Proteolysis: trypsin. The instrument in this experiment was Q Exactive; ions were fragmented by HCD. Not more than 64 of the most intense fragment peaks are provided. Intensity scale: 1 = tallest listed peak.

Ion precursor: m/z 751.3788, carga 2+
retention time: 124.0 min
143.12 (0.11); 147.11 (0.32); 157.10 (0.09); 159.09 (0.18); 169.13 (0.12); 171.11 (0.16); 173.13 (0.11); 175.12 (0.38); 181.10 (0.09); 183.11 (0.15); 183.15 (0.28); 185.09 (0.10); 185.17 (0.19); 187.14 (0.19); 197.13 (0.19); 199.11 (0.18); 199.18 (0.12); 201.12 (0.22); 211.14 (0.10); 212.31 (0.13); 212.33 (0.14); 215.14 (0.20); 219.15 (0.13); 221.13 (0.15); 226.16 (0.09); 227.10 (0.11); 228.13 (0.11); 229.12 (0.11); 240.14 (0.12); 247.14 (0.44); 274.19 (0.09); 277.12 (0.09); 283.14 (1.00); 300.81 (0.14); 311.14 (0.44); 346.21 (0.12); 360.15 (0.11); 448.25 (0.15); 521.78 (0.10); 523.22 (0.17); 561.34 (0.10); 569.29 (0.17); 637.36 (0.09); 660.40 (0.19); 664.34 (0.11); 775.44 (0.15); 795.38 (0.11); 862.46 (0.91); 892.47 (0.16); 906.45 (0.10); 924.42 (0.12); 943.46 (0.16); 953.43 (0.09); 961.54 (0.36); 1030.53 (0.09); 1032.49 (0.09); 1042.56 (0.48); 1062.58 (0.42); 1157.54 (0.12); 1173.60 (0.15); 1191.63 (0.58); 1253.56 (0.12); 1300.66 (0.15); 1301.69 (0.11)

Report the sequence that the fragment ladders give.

The precursor at m/z 751.3788, charge 2+, has a neutral mass of 1500.743 Da.

y ions in order from the C-terminus, measured from water plus a proton (19.018):
y1 175.12: +156.10 = R
y2 274.19: +99.07 = V
y4 448.25: +174.06 = a gap consistent with S + S
y5 561.34: +113.09 = L/I
y6 660.40: +99.06 = V
y7 775.44: +115.04 = D
y8 862.46: +87.02 = S
y9 961.54: +99.08 = V
y10 1062.58: +101.04 = T
y11 1191.63: +129.05 = E
From the end of the y ladder to the whole peptide (MH+): 310.12 = perhaps F + Y (order unknown)

Sequence with mass gaps: [gap 310.12]ETVSDVL[gap 174.06]VR. L = Leu or Ile.

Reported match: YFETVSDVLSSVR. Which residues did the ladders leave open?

- YF: calculated 310.132, observed 310.12
- SS: calculated 174.064, observed 174.06
Calculated mass 1500.746 Da; observed 1500.743 Da.

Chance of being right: 99%
Peak annotations: 175.12: y1 | 274.19: y2 | 448.25: y4 | 561.34: y5 | 660.40: y6 | 775.44: y7 | 862.46: y8 | 961.54: y9 | 1062.58: y10 | 1191.63: y11 | 311.14: b2 | 1173.60: y11-H2O | 523.22: b4-H2O | 283.14: a2 | 173.13: int(TV-CO) | 183.11: int(TV-H2O) | 201.12: int(TV) | 277.12: int(FE)